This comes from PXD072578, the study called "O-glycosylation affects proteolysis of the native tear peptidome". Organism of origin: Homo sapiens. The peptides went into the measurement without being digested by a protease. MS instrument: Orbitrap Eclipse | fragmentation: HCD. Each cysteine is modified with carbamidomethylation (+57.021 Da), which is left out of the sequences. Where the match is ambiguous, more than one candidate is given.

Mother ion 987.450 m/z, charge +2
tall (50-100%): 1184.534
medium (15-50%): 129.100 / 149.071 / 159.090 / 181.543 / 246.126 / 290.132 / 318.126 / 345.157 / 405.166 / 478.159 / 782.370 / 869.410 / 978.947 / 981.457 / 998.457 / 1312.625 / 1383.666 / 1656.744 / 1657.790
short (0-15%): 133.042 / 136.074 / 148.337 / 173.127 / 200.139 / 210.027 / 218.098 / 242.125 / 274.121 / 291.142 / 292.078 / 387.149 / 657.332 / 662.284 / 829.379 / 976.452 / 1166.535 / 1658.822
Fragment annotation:
869.41 → y(8)
998.46 → y(9) +E
1184.53 → y(10) +W
1312.63 → y(11) +K
1383.67 → y(12) +A
318.13 → b(2) +WM
478.16 → b(3) +C
662.28 → b(5) +LA
976.45 → b(7) +KW
1166.54 → y(10)-18
290.13 → a(2)
978.95 → parent-17^2+
200.14 → internal AK
246.13 → internal CL-28
274.12 → internal CL
292.08 → internal MC
345.16 → internal CLA
133.04 → C(cam) immonium
136.07 → Y immonium
159.09 → W immonium
Top hit: WMCLAKWESGYNTRAT (0.99)
Elemental formula: C87H128N24O25S2
Calculated monoisotopic mass: 1972.8924 Da
Protein: Lysozyme C (LYZ, P61626)
Position in protein: 46-61
Organism: Homo sapiens
Precursor neutral mass: 1972.885 Da
Order not fixed by the main ion series: W1-M2, S9-T16